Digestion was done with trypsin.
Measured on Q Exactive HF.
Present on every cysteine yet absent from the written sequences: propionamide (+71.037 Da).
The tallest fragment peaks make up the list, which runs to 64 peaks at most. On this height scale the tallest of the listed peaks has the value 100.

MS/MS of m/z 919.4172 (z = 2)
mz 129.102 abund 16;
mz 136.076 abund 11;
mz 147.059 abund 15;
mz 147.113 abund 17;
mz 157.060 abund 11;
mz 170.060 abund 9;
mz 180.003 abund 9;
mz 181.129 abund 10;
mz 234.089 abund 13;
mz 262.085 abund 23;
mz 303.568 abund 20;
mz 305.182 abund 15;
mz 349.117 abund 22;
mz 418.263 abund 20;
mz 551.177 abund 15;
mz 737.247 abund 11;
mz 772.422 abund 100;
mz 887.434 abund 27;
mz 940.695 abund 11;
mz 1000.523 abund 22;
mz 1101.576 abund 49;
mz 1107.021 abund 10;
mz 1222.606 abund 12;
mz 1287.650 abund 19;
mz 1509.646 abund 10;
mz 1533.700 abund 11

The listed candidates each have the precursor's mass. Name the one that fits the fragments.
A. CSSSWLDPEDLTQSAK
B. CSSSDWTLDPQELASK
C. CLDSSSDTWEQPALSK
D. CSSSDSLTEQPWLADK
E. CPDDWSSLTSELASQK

Option B: CSSSDWTLDPQELASK. Matched b and y ions per candidate: 4 for A, 12 for B, 3 for C, 5 for D and 1 for E.

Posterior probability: 0.99
Peaks accounted for: y1 at 147.113; y3 at 305.182; y4 at 418.263; y7 at 772.422; y8 at 887.434; y9 at 1000.523; y10 at 1101.576; y11 at 1287.650; b2 at 262.085; b3 at 349.117; b5 at 551.177; b6 at 737.247; y1-18 at 129.102; a1 at 147.059; a2 at 234.089